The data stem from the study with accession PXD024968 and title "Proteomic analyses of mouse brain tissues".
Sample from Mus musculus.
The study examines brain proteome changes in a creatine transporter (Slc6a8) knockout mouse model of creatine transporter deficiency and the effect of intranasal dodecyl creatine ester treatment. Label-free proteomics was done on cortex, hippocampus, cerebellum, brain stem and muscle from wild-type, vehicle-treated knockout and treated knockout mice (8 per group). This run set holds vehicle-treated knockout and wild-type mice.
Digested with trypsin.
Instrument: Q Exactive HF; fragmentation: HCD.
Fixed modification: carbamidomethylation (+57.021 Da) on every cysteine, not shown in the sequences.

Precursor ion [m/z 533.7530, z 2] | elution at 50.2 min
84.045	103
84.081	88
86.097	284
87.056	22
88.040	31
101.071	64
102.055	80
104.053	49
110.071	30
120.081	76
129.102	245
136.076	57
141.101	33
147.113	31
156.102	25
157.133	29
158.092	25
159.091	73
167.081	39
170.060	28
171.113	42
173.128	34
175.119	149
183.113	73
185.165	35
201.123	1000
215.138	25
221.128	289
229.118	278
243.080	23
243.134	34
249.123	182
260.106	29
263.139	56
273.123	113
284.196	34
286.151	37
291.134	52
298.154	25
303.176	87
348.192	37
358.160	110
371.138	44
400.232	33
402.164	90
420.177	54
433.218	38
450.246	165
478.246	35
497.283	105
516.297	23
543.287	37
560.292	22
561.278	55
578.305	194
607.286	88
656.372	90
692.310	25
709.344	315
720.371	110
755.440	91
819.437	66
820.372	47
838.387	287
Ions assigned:
175.119	y(1)
303.176	y(2)
450.246	y(3)
578.305	y(4)
709.344	y(5)
838.387	y(6)
229.118	b(2)
358.160	b(3)
158.092	y(1)-NH3
286.151	y(2)-NH3
433.218	y(3)-NH3
560.292	y(4)-H2O
561.278	y(4)-NH3
820.372	y(6)-H2O
88.040	a(1)
201.123	a(2)
215.138	int. LE-CO
243.134	int. LE
260.106	int. MQ
84.045	immonium E-H2O
86.097	immonium L/I
101.071	immonium Q
102.055	immonium E
104.053	immonium M
120.081	immonium F
Matches:
1. DLEMQFQR (prob. 99%)
Theoretical neutral mass: 1065.4913 Da
Intensity explained: 58%
Bonds covered: 6 of 7
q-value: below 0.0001
From protein: Carnitine O-palmitoyltransferase 1, muscle isoform (Cpt1b, Q924X2)
Protein's organism: Mus musculus
Neutral mass: 1065.491 Da
Residues the ladder does not order: D1-L2